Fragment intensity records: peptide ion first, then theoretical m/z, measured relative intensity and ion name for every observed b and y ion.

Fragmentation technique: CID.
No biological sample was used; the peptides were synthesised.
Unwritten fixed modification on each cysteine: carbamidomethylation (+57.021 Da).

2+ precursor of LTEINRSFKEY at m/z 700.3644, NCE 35
215.14|2 = b2
311.12|1 = y2
344.18|3 = b3
439.22|6 = y3
457.27|1 = b4
528.78|4 = y8++
545.31|8 = b9++
586.29|2 = y4
593.30|12 = y9++
609.83|100 = b10++
643.82|8 = y10++
673.32|4 = y5
727.41|6 = b6
814.44|5 = b7
829.42|4 = y6
943.46|11 = y7
961.51|25 = b8
1056.55|6 = y8
1089.61|18 = b9
1185.59|5 = y9

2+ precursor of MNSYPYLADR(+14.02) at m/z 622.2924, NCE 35
246.09|10 = b2
304.16|3 = y2
333.12|7 = b3
375.20|9 = y3
456.23|2 = y7++
488.28|2 = y4
496.19|12 = b4
556.77|3 = y9++
651.35|3 = y5
748.40|100 = y6
869.39|2 = b7
911.46|12 = y7
998.49|25 = y8
1055.45|1 = b9
1112.54|3 = y9

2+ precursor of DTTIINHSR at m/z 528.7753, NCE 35
175.12|2 = y1
217.08|3 = b2
262.15|9 = y2
313.67|6 = y5++
318.13|7 = b3
370.21|17 = y6++
399.21|15 = y3
420.74|48 = y7++
431.21|11 = b4
471.26|36 = y8++
513.25|55 = y4
544.30|3 = b5
626.34|100 = y5
739.42|23 = y6
795.40|4 = b7
840.47|12 = y7
882.43|2 = b8

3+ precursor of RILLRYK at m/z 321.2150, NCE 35
135.60|4 = b2++
147.11|12 = y1
155.59|2 = y2++
248.68|2 = b4++
270.19|67 = b2
290.18|10 = y4++
310.18|15 = y2
326.73|100 = b5++
346.73|8 = y5++
383.28|66 = b3
403.27|5 = y6++
408.27|60 = b6++
466.28|23 = y3
496.36|13 = b4
579.36|22 = y4
692.45|4 = y5

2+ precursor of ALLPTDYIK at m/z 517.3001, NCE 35
185.13|18 = b2
298.21|35 = b3
368.70|6 = y6++
425.24|42 = y7++
736.39|100 = y6
849.47|30 = y7
887.49|2 = b8

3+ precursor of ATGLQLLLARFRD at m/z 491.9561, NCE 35
173.09|4 = b2
332.68|2 = y5++
343.20|1 = b4
389.22|5 = y6++
445.76|4 = y7++
471.26|15 = b5
502.31|7 = y8++
566.34|12 = y9++
622.88|3 = y10++
651.39|100 = y11++
697.42|1 = b7
701.91|5 = y12++

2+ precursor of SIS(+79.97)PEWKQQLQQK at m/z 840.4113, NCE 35
275.17|1 = y2
368.12|3 = b3
386.72|1 = y6++
403.23|2 = y3
465.17|2 = b4
516.31|3 = y4
543.81|6 = y8++
594.22|2 = b5
608.33|2 = y9++
639.30|1 = b10++
644.37|4 = y5
656.85|100 = y10++
703.33|2 = b11++
740.35|13 = y11++
772.43|12 = y6
780.30|4 = b6
796.90|2 = y12++
900.53|12 = y7
908.39|1 = b7
1086.61|9 = y8
1277.59|4 = b10
1312.70|10 = y10
1405.65|1 = b11

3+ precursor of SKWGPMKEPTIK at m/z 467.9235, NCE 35
147.11|2 = y1
216.13|7 = b2
229.65|2 = y4++
260.20|1 = y2
358.22|3 = y6++
361.24|2 = y3
402.21|4 = b3
423.74|2 = y7++
458.30|45 = y4
459.24|14 = b4
472.27|2 = y8++
472.74|2 = b8++
500.78|15 = y9++
571.79|3 = b10++
587.34|6 = y5
593.82|100 = y10++
628.33|8 = b11++
657.87|1 = y11++
687.33|3 = b6
715.43|4 = y6
815.42|2 = b7